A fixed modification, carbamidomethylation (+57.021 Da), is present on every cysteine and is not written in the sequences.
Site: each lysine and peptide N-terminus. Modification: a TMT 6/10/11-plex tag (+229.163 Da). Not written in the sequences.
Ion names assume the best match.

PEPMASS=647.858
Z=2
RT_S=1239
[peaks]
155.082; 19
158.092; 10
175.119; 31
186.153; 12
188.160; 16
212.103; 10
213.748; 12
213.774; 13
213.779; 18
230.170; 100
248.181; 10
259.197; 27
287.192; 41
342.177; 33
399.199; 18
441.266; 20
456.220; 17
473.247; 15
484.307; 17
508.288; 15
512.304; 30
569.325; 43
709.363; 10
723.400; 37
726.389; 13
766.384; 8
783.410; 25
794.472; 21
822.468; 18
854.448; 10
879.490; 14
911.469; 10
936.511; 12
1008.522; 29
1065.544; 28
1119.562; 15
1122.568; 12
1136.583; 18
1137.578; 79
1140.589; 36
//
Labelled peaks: {"y(1)": 175.119, "y(5)": 473.247, "y(8)": 726.389, "y(9)": 783.410, "y(10)": 854.448, "y(11)": 911.469, "y(12)": 1008.522, "b(1)": 287.192, "b(3)": 441.266, "b(4)": 512.304, "b(5)": 569.325, "b(7)": 723.400, "b(8)": 822.468, "b(9)": 879.490, "b(10)": 936.511, "y(1)-17": 158.092, "y(3)-17": 342.177, "y(4)-17": 399.199, "y(5)-17": 456.220, "y(8)-17": 709.363, "y(9)-17": 766.384, "a(1)": 259.197, "a(4)": 484.307, "a(8)": 794.472, "int. PG": 155.082, "int. GPG": 212.103, "whole tag": 230.170}
Ranked matches: {"GPGAGPGVGGPSR": "confident, 99%"}
Mods: only the fixed ones
Molecular formula: C52[13C]4H92N17[15N]O17
Theoretical neutral mass: 1293.6992 Da
Intensity explained: 69%
Backbone bonds with an ion: 10 of 12
From protein: EMILIN-1 (Emilin1, Q99K41)
Residues: 612-624
Taxon: Mus musculus
Measured neutral mass: 1293.701 Da

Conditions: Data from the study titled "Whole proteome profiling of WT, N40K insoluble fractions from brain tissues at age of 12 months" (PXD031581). Sample organism: Mus musculus. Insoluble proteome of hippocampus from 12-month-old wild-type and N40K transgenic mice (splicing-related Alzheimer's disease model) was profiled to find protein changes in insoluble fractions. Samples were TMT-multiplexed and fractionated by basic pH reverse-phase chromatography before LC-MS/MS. Conditions of this sample: run type: fraction series; material: hippocampus; time: 12 months of age; extract: RIPA-insoluble fraction (8 M urea, 2% SDS); tmt mix: wild type and N40K transgenic; fraction: 32. The proteins underwent trypsin digestion. Fragment spectra were generated by HCD and measured on Q Exactive HF.